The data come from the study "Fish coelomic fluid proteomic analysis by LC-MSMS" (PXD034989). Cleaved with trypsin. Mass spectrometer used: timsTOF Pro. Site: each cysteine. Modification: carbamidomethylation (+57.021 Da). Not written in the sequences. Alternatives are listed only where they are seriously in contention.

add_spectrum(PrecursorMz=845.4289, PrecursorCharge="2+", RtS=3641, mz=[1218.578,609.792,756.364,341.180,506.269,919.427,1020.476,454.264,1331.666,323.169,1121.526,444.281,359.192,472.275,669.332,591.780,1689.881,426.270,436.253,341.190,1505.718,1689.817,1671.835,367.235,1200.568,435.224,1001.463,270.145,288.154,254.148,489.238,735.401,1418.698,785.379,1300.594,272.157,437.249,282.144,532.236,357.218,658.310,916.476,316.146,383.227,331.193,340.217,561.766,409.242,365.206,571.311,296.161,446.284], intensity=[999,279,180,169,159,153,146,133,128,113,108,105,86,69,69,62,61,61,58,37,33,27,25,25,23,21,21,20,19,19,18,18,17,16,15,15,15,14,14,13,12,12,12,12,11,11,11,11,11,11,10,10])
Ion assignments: y4 506.269 | y5 +Y 669.332 | y6 +S 756.364 | y7 +Y 919.427 | y8 +T 1020.476 | y9 +T 1121.526 | y10 +P 1218.578 | y10^2+ 609.792 | y11 +L 1331.666 | y12 +S 1418.698 | y13 +S 1505.718 | b3 +ALS 272.157 | b4 +S 359.192 | b5 +L 472.275 | y4-17 489.238 | y10-18 1200.568 | b3-18 254.148 | b4-18 341.180 | b5-18 454.264 | b9-18 916.476 | a5 444.281 | internal LSS-18 270.145 | internal LSS 288.154
Candidate: ALSSLPTTYSYPAYR (99%)
Formula: C78H116N18O24 | Precursor error: +1.3 ppm | Intensity explained: 80% | Order not shown by the fragments: A1-L2, P12-R15